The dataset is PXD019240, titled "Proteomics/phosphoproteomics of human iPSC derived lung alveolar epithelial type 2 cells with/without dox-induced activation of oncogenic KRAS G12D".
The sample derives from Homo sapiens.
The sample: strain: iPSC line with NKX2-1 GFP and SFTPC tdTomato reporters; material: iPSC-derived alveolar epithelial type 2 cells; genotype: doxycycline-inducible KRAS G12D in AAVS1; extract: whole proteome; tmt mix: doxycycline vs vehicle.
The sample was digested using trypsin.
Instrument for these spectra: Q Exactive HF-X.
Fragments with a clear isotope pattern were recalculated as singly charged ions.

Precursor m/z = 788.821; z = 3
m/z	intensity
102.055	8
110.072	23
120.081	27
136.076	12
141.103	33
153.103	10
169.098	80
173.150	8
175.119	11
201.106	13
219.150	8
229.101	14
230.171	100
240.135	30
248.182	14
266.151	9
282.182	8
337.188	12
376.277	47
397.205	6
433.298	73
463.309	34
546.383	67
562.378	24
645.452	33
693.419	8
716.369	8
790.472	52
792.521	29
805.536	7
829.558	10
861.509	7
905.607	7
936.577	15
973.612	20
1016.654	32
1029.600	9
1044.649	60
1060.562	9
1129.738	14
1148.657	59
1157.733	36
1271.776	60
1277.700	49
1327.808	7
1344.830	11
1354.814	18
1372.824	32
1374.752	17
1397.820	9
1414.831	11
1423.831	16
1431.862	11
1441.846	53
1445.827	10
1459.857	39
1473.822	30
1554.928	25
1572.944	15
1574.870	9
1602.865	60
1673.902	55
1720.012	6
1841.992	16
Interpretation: [TMT6plex]-LK[TMT6plex]ESGAINTSLFVLGK[TMT6plex], probability 0.99
Molecular formula: C100[13C]12H189N22[15N]3O29
Explained intensity: 51%
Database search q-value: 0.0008
Protein match: Kinesin-like protein KIF22 (KIF22, Q14807)
Peak assignments: 102.055 = immonium E; 120.081 = immonium F; 230.171 = intact tag; 376.277 = y1; 433.298 = y2; 546.383 = y3; 645.452 = y4; 792.521 = y5; 829.558 = b3; 905.607 = y6; 973.612 = b5; 1016.654 = a6; 1044.649 = b6; 1129.738 = a7; 1157.733 = b7; 1271.776 = b8; 1344.830 = a9; 1354.814 = b9-H2O; 1372.824 = b9; 1431.862 = a10; 1441.846 = b10-H2O; 1459.857 = b10; 1554.928 = b11-H2O; 1572.944 = b11; 1720.012 = b12